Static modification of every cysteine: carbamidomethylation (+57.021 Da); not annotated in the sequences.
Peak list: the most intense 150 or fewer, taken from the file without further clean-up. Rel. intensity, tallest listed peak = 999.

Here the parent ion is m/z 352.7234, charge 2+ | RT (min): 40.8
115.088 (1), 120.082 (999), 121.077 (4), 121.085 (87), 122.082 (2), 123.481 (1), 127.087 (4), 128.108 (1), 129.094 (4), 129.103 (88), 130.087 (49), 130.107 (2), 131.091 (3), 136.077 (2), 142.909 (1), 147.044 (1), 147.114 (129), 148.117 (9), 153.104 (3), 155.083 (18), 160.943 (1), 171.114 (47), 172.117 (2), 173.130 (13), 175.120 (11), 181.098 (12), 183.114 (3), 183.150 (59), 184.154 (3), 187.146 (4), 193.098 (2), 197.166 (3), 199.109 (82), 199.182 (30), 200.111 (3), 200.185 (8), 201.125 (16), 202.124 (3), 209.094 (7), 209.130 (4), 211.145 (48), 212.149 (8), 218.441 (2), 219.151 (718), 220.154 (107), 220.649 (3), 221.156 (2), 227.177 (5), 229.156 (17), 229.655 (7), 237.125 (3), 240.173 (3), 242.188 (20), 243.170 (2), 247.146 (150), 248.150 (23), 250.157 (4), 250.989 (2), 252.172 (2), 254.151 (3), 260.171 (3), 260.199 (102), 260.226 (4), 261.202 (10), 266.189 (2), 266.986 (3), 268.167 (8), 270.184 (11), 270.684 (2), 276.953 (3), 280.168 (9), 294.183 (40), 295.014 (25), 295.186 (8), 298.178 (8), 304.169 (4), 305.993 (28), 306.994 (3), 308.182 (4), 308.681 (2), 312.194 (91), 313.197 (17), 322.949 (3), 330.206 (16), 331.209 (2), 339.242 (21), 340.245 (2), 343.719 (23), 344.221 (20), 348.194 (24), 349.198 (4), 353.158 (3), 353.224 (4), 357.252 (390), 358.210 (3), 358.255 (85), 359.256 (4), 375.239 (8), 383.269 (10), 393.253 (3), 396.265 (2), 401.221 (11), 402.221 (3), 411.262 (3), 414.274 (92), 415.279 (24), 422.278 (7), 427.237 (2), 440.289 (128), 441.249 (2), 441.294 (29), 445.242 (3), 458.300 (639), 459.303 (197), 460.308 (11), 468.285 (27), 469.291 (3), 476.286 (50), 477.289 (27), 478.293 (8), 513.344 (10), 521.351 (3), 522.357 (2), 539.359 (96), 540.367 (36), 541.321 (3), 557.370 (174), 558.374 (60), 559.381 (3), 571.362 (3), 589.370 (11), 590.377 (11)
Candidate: FVTPLK
Est. probability: 99%
Modified residues: none
Monoisotopic mass: 703.4269 Da
Bonds covered: 5 of 5
Protein: DNA polymerase epsilon subunit 3 (POLE3, Q9NRF9)
Precursor neutral mass: 703.432 Da
Residues whose order the peaks leave open: none
Identified fragments: 120.082: imm(F), 219.151: a2, 458.300: y4, 357.252: y3, 459.303: y4 iso1, 557.370: y5, 247.146: b2, 147.114: y1, 440.289: y4-H2O, 220.154: a2 iso1, 260.199: y2, 539.359: y5-H2O, 312.194: TPL internal, 129.103: y1-H2O, 121.085: imm(F) iso1, 358.255: y3 iso1, 199.109: TP internal, 558.374: y5 iso1, 183.150: PL-CO internal, 130.087: y1-NH3, 211.145: PL internal, 171.114: TP-CO internal, 294.183: TPL-H2O internal, 540.367: y5-H2O iso1, 441.294: y4-H2O iso1, 348.194: b3, 343.719: p-H2O^2+, 248.150: b2 iso1, 339.242: y3-H2O, 242.188: y2-H2O, 344.221: p-H2O^2+ iso1, 313.197: TPL internal iso1, 201.125: VT internal, 173.130: VT-CO internal, 181.098: TP-H2O internal, 460.308: y4 iso2, 270.184: y5-H2O^2+, 261.202: y2 iso1, 280.168: VTP-H2O internal, 148.117: y1 iso1, 295.186: TPL-H2O internal iso1, 298.178: VTP internal, 212.149: PL internal iso1, 229.655: y4^2+, 349.198: b3 iso1, 359.256: y3 iso2, 184.154: PL-CO internal iso1, 200.111: TP internal iso1, 131.091: y1-NH3 iso1, 220.649: y4-H2O^2+, 183.114: VT-H2O internal, 559.381: y5 iso2, 411.262: VTPL internal, 130.107: y1-H2O iso1, 340.245: y3-H2O iso1, 243.170: y2-NH3, 427.237: b4-H2O, 270.684: y5-H2O^2+ iso1, 221.156: a2 iso2, 172.117: TP-CO internal iso1

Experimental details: The sample is from Homo sapiens. Cleavage enzyme: trypsin. Fragmentation was done with HCD.